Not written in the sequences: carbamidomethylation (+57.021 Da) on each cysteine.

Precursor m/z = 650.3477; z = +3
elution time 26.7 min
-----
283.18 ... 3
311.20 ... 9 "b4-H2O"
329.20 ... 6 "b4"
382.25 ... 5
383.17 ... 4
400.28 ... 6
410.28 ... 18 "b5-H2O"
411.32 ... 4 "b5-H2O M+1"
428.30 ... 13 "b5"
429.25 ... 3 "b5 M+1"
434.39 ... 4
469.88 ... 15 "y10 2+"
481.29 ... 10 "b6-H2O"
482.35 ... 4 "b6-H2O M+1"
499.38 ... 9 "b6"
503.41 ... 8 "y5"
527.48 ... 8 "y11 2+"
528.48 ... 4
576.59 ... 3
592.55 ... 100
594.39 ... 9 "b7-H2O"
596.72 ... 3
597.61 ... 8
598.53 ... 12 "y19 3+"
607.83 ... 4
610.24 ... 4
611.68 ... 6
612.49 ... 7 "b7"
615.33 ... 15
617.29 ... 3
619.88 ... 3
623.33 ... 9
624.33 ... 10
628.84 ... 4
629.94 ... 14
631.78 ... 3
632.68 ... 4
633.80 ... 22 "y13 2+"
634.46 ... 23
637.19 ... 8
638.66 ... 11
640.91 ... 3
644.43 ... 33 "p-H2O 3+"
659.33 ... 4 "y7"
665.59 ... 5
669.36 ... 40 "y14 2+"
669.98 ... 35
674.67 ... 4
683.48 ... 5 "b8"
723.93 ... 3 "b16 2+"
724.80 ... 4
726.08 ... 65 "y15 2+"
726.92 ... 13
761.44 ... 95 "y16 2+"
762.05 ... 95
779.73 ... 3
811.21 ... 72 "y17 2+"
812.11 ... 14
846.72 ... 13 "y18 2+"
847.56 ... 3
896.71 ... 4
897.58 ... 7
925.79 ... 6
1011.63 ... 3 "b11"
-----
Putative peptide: VGTAVAIANVDAHAGVPGAMK
P(correct): 99%
PTMs: none
Molecular formula: C84H141N25O26S
Error: +0.6 ppm
Intensity explained: 52%
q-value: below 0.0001
Protein match: Ribulokinase (araB, A0AAC9QUT7)
Species: Eubacterium limosum

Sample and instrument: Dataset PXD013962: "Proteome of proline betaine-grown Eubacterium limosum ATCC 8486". The sample is from Eubacterium limosum. Peptides were produced with trypsin as the protease. Measurements were performed with Orbitrap Fusion as the instrument. Low-resolution MS/MS; allow 0.5 m/z on fragment masses.